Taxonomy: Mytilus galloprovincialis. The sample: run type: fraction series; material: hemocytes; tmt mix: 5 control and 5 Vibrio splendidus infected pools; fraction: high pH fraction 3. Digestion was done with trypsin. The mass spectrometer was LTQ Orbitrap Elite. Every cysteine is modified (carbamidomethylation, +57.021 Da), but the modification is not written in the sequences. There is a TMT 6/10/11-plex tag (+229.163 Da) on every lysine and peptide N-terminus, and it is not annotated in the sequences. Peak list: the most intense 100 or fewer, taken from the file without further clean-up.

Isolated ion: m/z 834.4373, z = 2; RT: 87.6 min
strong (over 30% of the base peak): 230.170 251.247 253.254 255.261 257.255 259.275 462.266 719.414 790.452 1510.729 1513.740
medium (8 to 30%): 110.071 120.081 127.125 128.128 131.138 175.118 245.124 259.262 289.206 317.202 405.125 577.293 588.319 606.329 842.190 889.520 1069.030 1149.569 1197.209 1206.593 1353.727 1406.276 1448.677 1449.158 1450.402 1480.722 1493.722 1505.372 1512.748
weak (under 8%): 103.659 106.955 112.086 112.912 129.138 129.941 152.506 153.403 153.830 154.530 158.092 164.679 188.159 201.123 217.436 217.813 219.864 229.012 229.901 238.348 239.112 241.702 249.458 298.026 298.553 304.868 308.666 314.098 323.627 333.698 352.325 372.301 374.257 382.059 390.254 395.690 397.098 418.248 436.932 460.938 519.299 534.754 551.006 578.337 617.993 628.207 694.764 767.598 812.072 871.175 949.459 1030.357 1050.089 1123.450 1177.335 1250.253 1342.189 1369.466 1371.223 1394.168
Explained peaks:
ion	m/z
y1 +R	175.118
y4 +SLS	462.266
y5 +D	577.293
y9	949.459
y11 +SL	1149.569
b1 +S	317.202
b2 +T	418.248
b3 +T	519.299
b4 +S	606.329
b5 +L	719.414
b6 +A	790.452
b7 +V	889.520
b10 +SDD	1206.593
y1-NH3	158.092
y2-NH3	245.124
b4-H2O	588.319
a1	289.206
a2	390.254
a4	578.337
internal SDDS	405.125
imm R-NH3	112.086
tag ion	230.170
tag reporter	127.125
tag reporter	128.128
tag reporter	129.138
tag reporter	131.138
Leading candidate: STTSLAVSDDSLSR
ID confidence: secure, 99%
PTMs: only the fixed ones
Formula: C65[13C]4H119N18[15N]O28
Calculated monoisotopic mass: 1666.8576 Da
Mass error: +1.4 ppm
Explained intensity: 35%
Bonds covered: 10 of 13
From protein: Formin-binding protein 1 (MGAL_10B045185, A0A8B6GB63)
Taxon: Mytilus galloprovincialis
Precursor neutral mass: 1666.860 Da